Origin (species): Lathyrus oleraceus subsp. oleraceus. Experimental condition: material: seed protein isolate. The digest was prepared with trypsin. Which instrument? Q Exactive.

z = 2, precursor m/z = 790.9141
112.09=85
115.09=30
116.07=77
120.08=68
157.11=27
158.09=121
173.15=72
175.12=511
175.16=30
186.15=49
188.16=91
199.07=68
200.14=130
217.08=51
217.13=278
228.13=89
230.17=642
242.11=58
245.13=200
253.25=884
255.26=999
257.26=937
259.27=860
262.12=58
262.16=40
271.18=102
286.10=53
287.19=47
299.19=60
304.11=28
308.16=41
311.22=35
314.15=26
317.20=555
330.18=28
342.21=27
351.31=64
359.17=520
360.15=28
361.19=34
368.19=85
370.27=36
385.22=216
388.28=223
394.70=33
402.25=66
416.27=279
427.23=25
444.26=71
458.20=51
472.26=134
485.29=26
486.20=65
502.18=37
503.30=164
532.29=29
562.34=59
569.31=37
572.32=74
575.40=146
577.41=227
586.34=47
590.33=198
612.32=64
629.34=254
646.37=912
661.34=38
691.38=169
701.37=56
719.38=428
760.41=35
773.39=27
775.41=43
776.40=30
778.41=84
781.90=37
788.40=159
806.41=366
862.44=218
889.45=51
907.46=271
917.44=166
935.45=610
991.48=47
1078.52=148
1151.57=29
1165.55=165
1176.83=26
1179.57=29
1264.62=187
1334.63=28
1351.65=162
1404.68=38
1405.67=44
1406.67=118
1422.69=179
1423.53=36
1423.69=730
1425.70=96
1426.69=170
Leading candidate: (tmt)-SVSSESEPFNLR [99%]
Molecular formula: C65[13C]4H110N17[15N]O24
Theoretical neutral mass: 1579.8045 Da
Precursor error: +5.8 ppm
Bonds covered: 9 of 11
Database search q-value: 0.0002
Precursor neutral mass: 1579.814 Da
Residues the ladder does not order: P8-F9, N10-L11
Assigned peaks:
| m/z | ion |
|---|---|
| 112.09 | imm. R-NH3 |
| 120.08 | imm. F |
| 157.11 | y1-H2O |
| 158.09 | y1-NH3 |
| 175.12 | y1 |
| 230.17 | tag ion |
| 271.18 | y2-NH3 |
| 286.10 | internal SSE-H2O |
| 304.11 | internal SSE |
| 317.20 | b1 |
| 359.17 | internal PFN |
| 385.22 | y3-NH3 |
| 388.28 | a2 |
| 402.25 | y3 |
| 416.27 | b2 |
| 472.26 | internal PFNL |
| 485.29 | b3-H2O |
| 503.30 | b3 |
| 532.29 | y4-NH3 |
| 562.34 | a4 |
| 572.32 | b4-H2O |
| 590.33 | b4 |
| 629.34 | y5-NH3 |
| 646.37 | y5 |
| 691.38 | a5 |
| 701.37 | b5-H2O |
| 719.38 | b5 |
| 775.41 | y6 |
| 778.41 | a6 |
| 781.90 | parent-H2O^2 |
| 788.40 | b6-H2O |
| 806.41 | b6 |
| 862.44 | y7 |
| 907.46 | a7 |
| 917.44 | b7-H2O |
| 935.45 | b7 |
| 991.48 | y8 |
| 1078.52 | y9 |
| 1165.55 | y10 |
| 1179.57 | b9 |
| 1264.62 | y11 |